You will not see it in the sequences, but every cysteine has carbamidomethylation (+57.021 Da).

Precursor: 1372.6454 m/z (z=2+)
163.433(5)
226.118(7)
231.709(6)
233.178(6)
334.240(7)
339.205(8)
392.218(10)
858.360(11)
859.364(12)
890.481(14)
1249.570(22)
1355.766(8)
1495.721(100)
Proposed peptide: QPPPQEPPDRAGPQPAPSQPSAPGDPE (uncertain)
Measured neutral mass: 2743.276 Da
Explained peaks: b2+ = 226.118, y13+ = 1249.570, b14+ = 1495.721

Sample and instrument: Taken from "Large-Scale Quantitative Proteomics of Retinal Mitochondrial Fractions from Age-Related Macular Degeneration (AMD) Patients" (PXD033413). The biological source of the sample is Homo sapiens. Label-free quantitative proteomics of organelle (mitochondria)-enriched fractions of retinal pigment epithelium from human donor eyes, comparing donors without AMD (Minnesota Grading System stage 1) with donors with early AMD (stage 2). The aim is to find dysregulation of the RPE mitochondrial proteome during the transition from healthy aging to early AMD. Conditions of this sample: material: retinal pigment epithelium, organelle-enriched fraction; clinical group: no AMD (Minnesota Grading System stage 1). Peptides were generated by digestion with trypsin. These spectra were measured on Orbitrap Fusion Lumos.